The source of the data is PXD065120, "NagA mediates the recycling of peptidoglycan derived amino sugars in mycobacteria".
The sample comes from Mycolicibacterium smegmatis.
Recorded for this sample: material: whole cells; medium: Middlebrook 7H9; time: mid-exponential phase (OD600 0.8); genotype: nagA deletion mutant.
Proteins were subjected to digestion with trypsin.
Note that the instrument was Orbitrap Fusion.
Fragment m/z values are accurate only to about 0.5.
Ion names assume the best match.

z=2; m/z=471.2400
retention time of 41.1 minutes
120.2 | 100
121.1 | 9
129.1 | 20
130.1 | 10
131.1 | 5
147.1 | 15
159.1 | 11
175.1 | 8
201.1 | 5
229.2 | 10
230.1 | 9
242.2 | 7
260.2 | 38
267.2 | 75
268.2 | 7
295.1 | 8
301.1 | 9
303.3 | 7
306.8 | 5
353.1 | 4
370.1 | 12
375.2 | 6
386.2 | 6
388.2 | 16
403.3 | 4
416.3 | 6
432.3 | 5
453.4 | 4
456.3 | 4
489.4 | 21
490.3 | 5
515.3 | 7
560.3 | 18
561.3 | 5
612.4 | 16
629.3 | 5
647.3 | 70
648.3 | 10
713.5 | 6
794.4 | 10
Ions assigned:
147.1: y1
260.2: y2
375.2: y3
432.3: y4
489.4: y5
560.3: y6
647.3: y7
794.4: y8
295.1: b2
129.1: y1-H2O
242.2: y2-H2O
629.3: y7-H2O
267.2: a2
490.3: y5 M+1
561.3: y6 M+1
648.3: y7 M+1
Shortlist:
  FFSAGGDLK, probability 99%
Formula: C44H64N10O13; Monoisotopic mass: 940.4654 Da; Precursor error: +0.0 ppm; Intensity explained: 53%; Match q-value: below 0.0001; Organism: Mycolicibacterium smegmatis; Measured neutral mass: 940.465 Da; Residues the ladder does not order: none